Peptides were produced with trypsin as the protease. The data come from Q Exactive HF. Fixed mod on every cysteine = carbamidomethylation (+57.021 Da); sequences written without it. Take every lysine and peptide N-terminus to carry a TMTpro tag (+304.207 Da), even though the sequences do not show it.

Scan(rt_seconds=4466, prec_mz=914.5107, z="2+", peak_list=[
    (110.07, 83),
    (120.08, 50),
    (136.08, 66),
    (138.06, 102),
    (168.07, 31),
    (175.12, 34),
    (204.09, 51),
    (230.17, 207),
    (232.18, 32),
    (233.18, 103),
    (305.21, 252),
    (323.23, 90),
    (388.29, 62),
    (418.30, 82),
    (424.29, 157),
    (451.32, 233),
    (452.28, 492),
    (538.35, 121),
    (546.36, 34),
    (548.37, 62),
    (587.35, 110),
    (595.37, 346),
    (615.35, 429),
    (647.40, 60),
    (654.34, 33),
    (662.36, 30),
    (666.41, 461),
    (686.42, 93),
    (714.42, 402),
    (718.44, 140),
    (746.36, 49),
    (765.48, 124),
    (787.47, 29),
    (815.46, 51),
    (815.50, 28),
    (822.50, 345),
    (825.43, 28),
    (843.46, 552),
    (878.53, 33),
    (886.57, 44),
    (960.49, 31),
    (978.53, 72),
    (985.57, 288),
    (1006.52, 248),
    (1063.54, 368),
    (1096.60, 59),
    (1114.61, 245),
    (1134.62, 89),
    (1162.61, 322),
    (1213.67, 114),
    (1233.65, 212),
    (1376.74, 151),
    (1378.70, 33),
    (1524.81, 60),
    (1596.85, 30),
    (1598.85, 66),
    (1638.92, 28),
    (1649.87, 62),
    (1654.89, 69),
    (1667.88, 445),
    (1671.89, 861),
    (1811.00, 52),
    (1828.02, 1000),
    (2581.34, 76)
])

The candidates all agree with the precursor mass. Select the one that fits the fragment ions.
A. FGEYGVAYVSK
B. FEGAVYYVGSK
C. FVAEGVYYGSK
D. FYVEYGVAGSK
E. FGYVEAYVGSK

Which one? D, FYVEYGVAGSK. Ion matches (b and y): 4 for A, 6 for B, 6 for C, 18 for D and 6 for E.

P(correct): 0.99
Assigned peaks: y_1 451.32; y_2 538.35; y_3 595.37; y_4 666.41; y_5 765.48; y_6 822.50; y_7 985.57; y_8 1114.61; y_9 1213.67; y_10 1376.74; b_1 452.28; b_2 615.35; b_3 714.42; b_4 843.46; b_5 1006.52; b_6 1063.54; b_7 1162.61; b_8 1233.65; y_8-H2O 1096.60; a_1 424.29; a_2 587.35; a_3 686.42; a_4 815.46; a_5 978.53; a_7 1134.62; parent 1828.02; F immonium 120.08; Y immonium 136.08; whole tag 305.21